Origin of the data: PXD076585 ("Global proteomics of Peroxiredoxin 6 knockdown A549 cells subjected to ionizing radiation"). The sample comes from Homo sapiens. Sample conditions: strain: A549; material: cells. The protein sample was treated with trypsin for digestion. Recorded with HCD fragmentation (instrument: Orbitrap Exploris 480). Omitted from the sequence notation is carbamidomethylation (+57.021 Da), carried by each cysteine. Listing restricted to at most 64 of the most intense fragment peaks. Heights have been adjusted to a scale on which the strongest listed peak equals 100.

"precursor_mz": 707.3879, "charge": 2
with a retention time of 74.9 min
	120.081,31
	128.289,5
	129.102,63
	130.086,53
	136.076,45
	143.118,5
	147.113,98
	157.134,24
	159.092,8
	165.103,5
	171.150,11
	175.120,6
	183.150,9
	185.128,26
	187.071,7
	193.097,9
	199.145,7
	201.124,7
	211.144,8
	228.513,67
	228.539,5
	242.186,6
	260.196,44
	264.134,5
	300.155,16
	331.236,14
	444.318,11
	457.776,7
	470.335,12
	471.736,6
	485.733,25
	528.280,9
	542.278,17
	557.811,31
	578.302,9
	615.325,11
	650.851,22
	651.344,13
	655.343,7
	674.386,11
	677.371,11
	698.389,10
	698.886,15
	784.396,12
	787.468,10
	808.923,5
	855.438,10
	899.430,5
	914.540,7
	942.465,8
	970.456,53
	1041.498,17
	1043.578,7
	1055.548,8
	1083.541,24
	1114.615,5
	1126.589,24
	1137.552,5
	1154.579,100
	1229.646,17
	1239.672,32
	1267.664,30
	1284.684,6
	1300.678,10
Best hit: IADAEQRGELAIK
Confidence: 70%
Close rivals: IADAEQRGELALK (prob. 30%)
Neutral mass: 1412.761 Da
Annotated peaks, assuming the first:
129.102: y(1)-H2O+
130.086: y(1)-NH3+
147.113: y(1)+
157.134: a(2)+
185.128: b(2)+
187.071: internal AD
242.186: y(2)-H2O+
260.196: y(2)+
300.155: b(3)+
331.236: y(3)+
444.318: y(4)+
457.776: y(8)++
485.733: b(9)++
542.278: b(10)++
557.811: y(10)++
615.325: y(11)++
650.851: y(12)++
698.389: prec-H2O++
698.886: prec-H2O++ isotope
784.396: b(7)+
914.540: y(8)+
942.465: a(9)+
970.456: b(9)+
1043.578: y(9)+
1055.548: a(10)+
1083.541: b(10)+
1114.615: y(10)+
1126.589: a(11)+
1137.552: b(11)-NH3+
1154.579: b(11)+
1229.646: y(11)+
1239.672: a(12)+
1267.664: b(12)+
1300.678: y(12)+